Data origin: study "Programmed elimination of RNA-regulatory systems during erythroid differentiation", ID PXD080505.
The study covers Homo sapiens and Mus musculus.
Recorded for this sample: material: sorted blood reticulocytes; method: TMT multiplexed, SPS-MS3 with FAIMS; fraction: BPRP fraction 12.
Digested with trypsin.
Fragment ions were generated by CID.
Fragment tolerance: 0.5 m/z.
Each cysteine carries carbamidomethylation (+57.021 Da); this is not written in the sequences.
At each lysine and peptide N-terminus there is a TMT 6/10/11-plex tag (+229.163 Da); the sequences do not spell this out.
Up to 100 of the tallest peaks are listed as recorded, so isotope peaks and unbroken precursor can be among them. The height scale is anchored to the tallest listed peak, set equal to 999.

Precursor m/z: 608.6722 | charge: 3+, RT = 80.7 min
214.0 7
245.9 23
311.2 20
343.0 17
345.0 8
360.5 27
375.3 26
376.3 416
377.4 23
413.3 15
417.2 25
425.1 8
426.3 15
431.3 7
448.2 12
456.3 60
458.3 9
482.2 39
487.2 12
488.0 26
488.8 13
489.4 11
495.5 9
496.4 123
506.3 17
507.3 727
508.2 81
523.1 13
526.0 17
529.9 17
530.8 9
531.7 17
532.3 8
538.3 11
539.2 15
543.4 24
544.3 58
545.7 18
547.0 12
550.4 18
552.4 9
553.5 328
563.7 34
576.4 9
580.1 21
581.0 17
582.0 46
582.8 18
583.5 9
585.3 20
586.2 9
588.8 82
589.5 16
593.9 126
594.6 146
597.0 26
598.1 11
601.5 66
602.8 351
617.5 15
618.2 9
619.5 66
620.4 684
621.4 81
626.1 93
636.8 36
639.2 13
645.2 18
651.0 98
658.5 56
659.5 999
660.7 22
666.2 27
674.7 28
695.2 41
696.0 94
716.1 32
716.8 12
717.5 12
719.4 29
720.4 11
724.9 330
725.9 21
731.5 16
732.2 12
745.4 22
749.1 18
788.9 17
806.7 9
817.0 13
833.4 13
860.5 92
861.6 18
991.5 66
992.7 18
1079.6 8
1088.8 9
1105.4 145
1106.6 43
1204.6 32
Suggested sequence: LLSDSDMNVLMK, 0.99
Modified residues: only the fixed ones
Monoisotopic mass: 1822.9938 Da
Error: +0.5 ppm
Intensity explained: 69%
Precursor neutral mass: 1822.995 Da
Order taken from the database: L1-L2
Peaks accounted for: 376.3 is y1; 507.3 is y2; 620.4 is y3; 719.4 is y4; 417.2 is y5^2; 456.3 is b2; 543.4 is b3; 658.5 is b4; 745.4 is b5; 860.5 is b6; 991.5 is b7; 496.4 is b7^2; 1105.4 is b8; 553.5 is b8^2; 1204.6 is b9; 659.5 is b10^2; 724.9 is b11^2; 544.3 is b8-H2O^2; 593.9 is b9-H2O^2; 377.4 is y1 M+1; 508.2 is y2 M+1; 621.4 is y3 M+1; 720.4 is y4 M+1; 861.6 is b6 M+1; 992.7 is b7 M+1; 1106.6 is b8 M+1